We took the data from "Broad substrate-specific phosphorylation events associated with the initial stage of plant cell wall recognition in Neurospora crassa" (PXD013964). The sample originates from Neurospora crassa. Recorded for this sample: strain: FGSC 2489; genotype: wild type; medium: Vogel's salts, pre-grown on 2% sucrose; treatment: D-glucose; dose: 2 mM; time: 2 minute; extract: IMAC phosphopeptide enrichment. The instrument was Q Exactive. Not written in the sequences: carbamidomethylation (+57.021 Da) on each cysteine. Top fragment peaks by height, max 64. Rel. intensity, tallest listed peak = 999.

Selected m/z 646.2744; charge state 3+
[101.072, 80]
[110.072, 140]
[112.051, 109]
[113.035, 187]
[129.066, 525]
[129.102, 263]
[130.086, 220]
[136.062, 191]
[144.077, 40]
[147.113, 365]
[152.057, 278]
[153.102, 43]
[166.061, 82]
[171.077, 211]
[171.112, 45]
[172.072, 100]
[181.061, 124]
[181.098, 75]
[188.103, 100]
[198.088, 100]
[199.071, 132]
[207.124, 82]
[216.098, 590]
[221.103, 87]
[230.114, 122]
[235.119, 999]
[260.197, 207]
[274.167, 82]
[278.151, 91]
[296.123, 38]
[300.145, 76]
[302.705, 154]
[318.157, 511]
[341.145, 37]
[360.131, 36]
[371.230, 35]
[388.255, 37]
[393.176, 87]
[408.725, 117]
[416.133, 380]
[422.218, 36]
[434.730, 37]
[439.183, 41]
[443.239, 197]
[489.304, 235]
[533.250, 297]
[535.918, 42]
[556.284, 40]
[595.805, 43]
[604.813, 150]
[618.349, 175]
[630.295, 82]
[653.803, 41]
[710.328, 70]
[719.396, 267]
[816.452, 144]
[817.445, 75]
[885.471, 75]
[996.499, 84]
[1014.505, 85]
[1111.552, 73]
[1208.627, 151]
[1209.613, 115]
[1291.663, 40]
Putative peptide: TNPHT[Phospho]PPES[Phospho]PTETQIK (98%)
Mods: phosphorylation on T5 and phosphorylation on S9
Bond coverage: 9 of 15
Neutral mass: 1935.801 Da
Marked peaks: internal-PH at 235.119 | b2 at 216.098 | internal-PHT[Phospho] at 416.133 | y1 at 147.113 | b5-H3PO4 at 533.250 | y6 at 719.396 | y1-H2O at 129.102 | y4 at 489.304 | y1-NH3 at 130.086 | y2 at 260.197 | y8-H3PO4^2 at 443.239 | y5 at 618.349 | y11-H3PO4 at 1208.627 | y11-H3PO4^2 at 604.813 | y7 at 816.452 | Imm-H at 110.072 | b2-NH3 at 199.071 | internal-TQ at 230.114 | y7^2 at 408.725 | y11-H3PO4 iso1 at 1209.613 | a2 at 188.103 | b2-H2O at 198.088 | y9-H3PO4 at 1014.505 | b6-H3PO4 at 630.295 | internal-PH-CO at 207.124 | Imm-Q at 101.072 | y7 iso1 at 817.445 | y8-H3PO4 at 885.471 | y10-H3PO4 at 1111.552 | y11^2 at 653.803 | y10-H3PO4^2 at 556.284 | b3-NH3 at 296.123 | y3 at 388.255 | y3-NH3 at 371.230